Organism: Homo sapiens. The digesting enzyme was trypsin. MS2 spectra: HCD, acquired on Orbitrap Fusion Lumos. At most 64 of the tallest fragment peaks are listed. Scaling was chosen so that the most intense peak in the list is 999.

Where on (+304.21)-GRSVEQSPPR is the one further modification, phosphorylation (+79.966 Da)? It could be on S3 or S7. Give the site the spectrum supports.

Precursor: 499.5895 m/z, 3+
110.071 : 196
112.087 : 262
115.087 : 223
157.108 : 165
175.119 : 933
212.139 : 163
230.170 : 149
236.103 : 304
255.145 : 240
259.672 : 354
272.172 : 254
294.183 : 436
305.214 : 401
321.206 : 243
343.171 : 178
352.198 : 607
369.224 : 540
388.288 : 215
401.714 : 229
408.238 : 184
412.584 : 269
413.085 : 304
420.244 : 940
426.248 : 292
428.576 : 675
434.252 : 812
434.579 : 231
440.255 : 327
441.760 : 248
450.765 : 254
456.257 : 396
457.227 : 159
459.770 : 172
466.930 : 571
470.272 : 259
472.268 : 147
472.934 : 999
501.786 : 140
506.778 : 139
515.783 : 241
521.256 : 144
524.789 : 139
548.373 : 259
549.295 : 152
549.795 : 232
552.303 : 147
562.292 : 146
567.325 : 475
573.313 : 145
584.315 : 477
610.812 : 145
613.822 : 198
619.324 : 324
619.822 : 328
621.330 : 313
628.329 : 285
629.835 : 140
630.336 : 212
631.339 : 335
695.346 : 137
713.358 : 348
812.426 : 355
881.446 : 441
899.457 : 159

The modified site is S3, giving (+304.21)-GRS(+79.97)VEQSPPR. Judged by y4 at 456.257, y5 at 584.315 and y7 at 812.426, the fit is to S3 and not to S7.

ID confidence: 99%
Peak annotations: 112.087 R-NH3 immonium; 157.108 y1-H2O; 175.119 y1; 255.145 y2-NH3; 259.672 b2(2+); 272.172 y2; 294.183 b3-H3PO4(2+); 305.214 cleaved tag; 343.171 b3(2+); 352.198 y3-NH3; 369.224 y3; 408.238 b5-H3PO4(2+); 456.257 y4; 457.227 b5(2+); 466.930 p-H3PO4(3+); 472.268 b6-H3PO4(2+); 515.783 b7-H3PO4(2+); 521.256 b6(2+); 584.315 y5; 695.346 y6-H2O; 713.358 y6; 812.426 y7; 881.446 y8-H3PO4